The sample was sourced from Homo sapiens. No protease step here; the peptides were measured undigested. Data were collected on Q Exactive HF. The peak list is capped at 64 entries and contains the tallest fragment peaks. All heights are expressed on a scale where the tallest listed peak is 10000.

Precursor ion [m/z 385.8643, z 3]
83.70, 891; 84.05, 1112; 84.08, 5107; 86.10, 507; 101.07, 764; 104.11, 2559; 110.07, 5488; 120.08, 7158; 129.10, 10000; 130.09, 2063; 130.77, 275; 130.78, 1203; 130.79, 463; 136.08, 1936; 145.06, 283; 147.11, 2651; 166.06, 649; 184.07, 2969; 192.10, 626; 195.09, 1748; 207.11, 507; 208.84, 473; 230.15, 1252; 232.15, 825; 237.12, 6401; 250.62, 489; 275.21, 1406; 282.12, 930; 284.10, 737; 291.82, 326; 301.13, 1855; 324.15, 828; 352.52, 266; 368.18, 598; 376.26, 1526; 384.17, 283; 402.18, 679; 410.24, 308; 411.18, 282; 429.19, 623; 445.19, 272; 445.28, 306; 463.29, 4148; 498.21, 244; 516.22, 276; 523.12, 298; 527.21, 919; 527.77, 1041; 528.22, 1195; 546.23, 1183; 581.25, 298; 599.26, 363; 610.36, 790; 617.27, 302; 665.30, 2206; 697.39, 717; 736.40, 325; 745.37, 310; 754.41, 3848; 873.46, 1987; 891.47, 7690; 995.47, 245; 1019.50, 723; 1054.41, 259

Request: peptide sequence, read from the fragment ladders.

The neutral mass calculated from the precursor m/z 385.8643 and charge 3+ is 1154.571 Da.

y series (read from the C-terminus; start 19.018, water plus a proton):
y1 147.11: +128.09 = K
y2 275.21: +128.10 = K
y3 376.26: +101.05 = T
y4 463.29: +87.03 = S
y5 610.36: +147.07 = F
y6 697.39: +87.03 = S
y7 754.41: +57.02 = G
y8 891.47: +137.06 = H
MH+ minus the last y ion: 264.11 = maybe T + Y; order not shown

b ions read from the N-terminal end; the starting point is a proton (1.007):
b? 402.18: +401.17 = residues left unassigned
b? 546.23: +144.05 = maybe G + S; order not shown

Combined: <gap 264.11>HGSFSTKK. These steps give only the mass of each gap.

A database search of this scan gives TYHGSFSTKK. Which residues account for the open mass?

264.11 = TY (calculated 264.111)
The whole peptide comes to 1154.572 Da, against 1154.571 measured.

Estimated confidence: 99%
Matched peaks: 84.08 = immonium K-NH3, 110.07 = immonium H, 120.08 = immonium F, 129.10 = y1-H2O, 130.09 = y1-NH3, 136.08 = immonium Y, 145.06 = internal GS, 147.11 = y1, 195.09 = internal HG, 230.15 = internal TK, 232.15 = y4 2+, 237.12 = a2, 275.21 = y2, 282.12 = internal HGS, 301.13 = internal YH, 376.26 = y3, 384.17 = b3-H2O, 402.18 = b3, 429.19 = internal HGSF, 445.19 = internal YHGS, 445.28 = y4-H2O, 463.29 = y4, 527.77 = y9 2+, 528.22 = b5-H2O, 546.23 = b5, 610.36 = y5, 697.39 = y6, 736.40 = y7-H2O, 754.41 = y7, 873.46 = y8-H2O, 891.47 = y8